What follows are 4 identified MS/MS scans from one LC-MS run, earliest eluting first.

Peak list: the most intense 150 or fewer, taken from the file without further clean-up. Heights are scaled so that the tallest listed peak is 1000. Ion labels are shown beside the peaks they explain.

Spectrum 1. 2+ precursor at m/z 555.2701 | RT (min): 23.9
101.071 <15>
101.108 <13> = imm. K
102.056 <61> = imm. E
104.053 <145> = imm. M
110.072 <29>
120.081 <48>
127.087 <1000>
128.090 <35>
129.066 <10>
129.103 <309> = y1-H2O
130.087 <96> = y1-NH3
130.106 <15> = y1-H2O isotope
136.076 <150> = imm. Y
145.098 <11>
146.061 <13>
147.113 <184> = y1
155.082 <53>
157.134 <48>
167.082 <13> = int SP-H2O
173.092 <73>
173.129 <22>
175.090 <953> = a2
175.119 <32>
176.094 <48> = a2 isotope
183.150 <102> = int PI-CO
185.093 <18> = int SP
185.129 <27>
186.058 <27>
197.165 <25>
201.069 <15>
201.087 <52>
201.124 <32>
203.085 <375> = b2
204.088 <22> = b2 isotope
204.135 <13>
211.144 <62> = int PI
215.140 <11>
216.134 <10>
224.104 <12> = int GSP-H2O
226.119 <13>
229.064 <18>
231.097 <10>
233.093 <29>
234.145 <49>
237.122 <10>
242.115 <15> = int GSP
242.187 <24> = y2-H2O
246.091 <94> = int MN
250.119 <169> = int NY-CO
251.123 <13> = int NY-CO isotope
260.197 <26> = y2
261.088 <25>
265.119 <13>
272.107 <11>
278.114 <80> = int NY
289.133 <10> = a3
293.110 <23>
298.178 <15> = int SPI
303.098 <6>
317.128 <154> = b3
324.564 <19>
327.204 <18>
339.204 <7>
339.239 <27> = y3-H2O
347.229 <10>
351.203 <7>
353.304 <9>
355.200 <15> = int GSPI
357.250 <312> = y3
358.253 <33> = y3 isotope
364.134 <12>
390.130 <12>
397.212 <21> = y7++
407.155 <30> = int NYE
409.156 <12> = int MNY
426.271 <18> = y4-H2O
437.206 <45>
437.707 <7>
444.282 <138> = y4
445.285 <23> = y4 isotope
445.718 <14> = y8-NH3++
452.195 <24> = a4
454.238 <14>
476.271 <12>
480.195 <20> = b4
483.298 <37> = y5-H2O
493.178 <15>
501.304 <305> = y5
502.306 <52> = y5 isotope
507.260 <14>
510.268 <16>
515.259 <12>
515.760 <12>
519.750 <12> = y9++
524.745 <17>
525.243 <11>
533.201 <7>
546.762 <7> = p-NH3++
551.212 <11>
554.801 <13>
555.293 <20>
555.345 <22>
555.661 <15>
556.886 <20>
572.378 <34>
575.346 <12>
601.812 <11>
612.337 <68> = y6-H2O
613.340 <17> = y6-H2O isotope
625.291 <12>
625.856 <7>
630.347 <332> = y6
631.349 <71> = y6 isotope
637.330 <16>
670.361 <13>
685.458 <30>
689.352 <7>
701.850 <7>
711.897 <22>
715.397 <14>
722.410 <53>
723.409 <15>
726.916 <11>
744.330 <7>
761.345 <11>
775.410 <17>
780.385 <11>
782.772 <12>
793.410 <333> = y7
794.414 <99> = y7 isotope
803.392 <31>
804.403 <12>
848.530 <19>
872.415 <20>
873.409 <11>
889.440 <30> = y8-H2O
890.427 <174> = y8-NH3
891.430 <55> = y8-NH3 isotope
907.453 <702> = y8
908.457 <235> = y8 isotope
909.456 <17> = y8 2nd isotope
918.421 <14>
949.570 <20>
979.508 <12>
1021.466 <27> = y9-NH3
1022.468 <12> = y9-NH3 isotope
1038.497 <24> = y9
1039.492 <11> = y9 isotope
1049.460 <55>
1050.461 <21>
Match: AMNYEGSPIK, 99%
Mods: none
Protein: Nucleophosmin (NPM1, P06748)
Taxon: Homo sapiens

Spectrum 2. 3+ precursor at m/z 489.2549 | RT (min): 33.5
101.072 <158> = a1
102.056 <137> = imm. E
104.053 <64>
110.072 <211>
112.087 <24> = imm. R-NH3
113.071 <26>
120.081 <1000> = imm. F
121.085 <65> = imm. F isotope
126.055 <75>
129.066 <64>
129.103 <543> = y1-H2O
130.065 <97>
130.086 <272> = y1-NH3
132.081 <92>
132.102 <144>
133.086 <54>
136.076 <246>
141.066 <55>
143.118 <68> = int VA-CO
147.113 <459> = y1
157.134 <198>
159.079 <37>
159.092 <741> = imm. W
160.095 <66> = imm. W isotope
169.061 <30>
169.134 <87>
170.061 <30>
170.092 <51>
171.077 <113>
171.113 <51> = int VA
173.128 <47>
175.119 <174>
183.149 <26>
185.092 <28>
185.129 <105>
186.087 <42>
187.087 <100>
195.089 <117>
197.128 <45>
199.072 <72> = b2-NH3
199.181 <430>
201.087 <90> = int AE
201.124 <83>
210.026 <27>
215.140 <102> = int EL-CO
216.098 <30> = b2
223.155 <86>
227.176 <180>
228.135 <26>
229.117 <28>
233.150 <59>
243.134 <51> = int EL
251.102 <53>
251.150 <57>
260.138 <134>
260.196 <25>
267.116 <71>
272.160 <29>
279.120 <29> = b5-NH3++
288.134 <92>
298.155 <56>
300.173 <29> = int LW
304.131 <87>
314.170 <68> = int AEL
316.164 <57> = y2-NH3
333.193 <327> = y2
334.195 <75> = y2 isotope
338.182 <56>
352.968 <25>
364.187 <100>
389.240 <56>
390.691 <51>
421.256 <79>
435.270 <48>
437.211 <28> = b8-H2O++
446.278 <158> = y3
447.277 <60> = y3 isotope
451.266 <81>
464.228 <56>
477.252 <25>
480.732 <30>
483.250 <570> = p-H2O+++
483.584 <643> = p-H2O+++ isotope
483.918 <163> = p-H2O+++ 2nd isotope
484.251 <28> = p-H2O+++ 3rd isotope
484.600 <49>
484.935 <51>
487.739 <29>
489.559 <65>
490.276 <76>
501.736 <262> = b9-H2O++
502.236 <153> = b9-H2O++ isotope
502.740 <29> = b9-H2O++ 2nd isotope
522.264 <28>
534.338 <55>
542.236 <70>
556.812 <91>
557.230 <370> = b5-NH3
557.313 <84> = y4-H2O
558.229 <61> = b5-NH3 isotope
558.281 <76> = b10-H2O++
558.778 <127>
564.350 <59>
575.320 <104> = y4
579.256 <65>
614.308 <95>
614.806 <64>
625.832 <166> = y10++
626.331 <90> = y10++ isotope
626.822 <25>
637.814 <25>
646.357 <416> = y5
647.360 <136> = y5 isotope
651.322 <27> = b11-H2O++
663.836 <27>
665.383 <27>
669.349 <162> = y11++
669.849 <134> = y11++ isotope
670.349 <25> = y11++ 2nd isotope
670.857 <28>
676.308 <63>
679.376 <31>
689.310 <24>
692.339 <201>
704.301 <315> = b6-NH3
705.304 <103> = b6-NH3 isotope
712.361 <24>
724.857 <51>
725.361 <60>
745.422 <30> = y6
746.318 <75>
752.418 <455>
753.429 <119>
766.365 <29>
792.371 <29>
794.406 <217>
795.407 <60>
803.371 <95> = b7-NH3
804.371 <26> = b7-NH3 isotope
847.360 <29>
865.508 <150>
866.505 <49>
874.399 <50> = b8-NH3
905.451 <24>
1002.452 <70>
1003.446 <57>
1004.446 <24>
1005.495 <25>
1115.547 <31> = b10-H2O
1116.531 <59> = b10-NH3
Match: QSSDRFVAELWK, 99%
Mods: none
Protein: Myosin-10 (MYH10, P35580)
Taxon: Homo sapiens

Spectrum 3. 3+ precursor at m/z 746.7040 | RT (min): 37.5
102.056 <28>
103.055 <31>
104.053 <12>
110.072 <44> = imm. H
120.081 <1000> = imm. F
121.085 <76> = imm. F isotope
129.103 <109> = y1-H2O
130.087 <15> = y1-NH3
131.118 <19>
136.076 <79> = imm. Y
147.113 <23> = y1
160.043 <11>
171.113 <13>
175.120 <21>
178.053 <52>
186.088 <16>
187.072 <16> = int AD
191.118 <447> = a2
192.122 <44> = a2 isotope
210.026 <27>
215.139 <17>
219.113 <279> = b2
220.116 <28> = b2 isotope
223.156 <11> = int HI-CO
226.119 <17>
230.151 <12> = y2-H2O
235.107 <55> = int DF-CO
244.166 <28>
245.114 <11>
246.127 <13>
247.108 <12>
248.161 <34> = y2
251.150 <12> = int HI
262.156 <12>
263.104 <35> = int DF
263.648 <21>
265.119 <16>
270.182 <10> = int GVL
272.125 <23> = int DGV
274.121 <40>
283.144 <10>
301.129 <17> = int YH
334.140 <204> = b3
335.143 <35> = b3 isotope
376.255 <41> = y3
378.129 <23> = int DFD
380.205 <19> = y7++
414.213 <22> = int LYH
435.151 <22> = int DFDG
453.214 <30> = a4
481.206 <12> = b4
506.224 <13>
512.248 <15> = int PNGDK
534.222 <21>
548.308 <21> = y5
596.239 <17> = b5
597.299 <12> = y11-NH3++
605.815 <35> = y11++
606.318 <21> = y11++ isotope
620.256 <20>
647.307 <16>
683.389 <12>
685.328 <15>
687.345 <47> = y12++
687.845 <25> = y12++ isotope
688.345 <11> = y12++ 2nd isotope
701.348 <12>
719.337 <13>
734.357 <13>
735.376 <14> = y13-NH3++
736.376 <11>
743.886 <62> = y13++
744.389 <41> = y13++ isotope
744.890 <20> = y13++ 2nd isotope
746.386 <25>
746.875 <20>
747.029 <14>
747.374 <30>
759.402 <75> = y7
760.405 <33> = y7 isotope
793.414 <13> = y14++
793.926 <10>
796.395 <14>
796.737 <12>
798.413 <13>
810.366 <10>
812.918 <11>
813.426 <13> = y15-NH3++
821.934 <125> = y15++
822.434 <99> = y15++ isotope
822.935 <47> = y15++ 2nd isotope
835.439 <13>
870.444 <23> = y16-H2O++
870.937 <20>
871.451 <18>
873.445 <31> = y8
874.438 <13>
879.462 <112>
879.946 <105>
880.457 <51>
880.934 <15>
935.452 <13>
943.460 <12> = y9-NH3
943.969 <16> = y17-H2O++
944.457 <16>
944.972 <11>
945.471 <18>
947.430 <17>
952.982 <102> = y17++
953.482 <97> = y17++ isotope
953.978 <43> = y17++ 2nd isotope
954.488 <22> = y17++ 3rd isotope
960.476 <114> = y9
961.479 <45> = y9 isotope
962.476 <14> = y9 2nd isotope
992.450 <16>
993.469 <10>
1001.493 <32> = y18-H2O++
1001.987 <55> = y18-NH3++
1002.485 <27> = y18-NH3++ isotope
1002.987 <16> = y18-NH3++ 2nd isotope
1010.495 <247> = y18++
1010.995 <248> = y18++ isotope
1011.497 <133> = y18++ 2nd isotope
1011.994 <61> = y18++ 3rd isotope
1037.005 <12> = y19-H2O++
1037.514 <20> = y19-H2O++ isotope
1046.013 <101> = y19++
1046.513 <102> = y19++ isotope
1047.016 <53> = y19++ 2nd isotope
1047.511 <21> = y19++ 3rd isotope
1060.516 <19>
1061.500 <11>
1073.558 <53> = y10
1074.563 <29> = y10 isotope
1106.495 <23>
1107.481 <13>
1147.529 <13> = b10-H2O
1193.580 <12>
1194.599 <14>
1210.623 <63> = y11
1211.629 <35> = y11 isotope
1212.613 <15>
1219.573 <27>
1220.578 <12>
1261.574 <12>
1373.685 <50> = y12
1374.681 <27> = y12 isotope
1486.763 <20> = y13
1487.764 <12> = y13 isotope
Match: FADFDGVLYHISNPNGDKTK, 99%
Mods: none
Protein: Actin-related protein 2/3 complex subunit 2 (ARPC2, O15144)
Taxon: Homo sapiens

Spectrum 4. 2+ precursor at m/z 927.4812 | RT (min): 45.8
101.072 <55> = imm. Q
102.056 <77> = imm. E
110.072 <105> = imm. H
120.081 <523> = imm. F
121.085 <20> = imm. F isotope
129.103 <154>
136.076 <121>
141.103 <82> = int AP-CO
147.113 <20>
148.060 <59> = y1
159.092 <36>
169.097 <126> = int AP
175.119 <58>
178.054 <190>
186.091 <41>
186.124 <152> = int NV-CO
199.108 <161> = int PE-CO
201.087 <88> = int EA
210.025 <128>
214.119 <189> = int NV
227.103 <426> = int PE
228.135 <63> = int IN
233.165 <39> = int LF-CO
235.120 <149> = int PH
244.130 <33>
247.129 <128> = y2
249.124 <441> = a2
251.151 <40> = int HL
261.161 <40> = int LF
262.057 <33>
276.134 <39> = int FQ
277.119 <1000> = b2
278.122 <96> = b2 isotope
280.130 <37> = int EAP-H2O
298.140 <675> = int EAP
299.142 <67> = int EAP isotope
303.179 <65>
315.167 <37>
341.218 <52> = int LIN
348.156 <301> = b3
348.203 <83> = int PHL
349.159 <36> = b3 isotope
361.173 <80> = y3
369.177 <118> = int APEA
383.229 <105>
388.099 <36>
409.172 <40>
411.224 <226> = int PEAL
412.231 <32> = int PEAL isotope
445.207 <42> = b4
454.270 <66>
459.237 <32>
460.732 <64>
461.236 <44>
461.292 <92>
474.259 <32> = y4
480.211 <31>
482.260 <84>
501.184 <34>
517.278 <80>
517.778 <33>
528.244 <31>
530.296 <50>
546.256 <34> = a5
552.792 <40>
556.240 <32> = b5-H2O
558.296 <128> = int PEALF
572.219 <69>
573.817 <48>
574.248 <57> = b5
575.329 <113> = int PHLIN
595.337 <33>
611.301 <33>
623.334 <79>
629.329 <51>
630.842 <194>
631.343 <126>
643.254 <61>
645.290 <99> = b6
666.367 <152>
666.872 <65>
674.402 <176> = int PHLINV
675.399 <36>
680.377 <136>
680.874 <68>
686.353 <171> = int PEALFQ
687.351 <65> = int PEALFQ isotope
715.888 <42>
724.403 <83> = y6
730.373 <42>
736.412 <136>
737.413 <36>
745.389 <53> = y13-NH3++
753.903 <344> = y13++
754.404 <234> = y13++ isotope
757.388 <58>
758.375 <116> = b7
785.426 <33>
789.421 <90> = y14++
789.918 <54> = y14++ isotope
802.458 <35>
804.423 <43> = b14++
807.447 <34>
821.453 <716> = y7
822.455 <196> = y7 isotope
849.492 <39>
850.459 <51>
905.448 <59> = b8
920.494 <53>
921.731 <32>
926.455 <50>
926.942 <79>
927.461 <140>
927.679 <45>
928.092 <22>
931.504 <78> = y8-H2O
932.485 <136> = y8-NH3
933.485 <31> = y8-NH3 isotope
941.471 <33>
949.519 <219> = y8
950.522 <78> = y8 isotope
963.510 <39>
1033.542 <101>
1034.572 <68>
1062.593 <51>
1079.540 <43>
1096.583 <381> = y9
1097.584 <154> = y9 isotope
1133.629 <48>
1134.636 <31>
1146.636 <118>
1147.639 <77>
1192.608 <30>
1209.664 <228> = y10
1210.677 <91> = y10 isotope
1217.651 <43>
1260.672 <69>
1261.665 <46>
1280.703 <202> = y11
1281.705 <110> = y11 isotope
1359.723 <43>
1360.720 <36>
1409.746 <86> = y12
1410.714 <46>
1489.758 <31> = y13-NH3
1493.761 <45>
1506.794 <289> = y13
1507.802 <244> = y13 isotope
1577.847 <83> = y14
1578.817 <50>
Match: FEAPEALFQPHLINVE, 99%
Mods: none
Protein: Actin-related protein 2 (ACTR2, P61160)
Taxon: Homo sapiens

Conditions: Taxonomy: Homo sapiens. Conditions of this sample: strain: HUVEC; material: endothelial cell lysate immunoprecipitate; treatment: VEGF; time: 60 min; method: nanoLC-MS/MS Q Exactive, label-free DDA. Fragment ions were generated by HCD.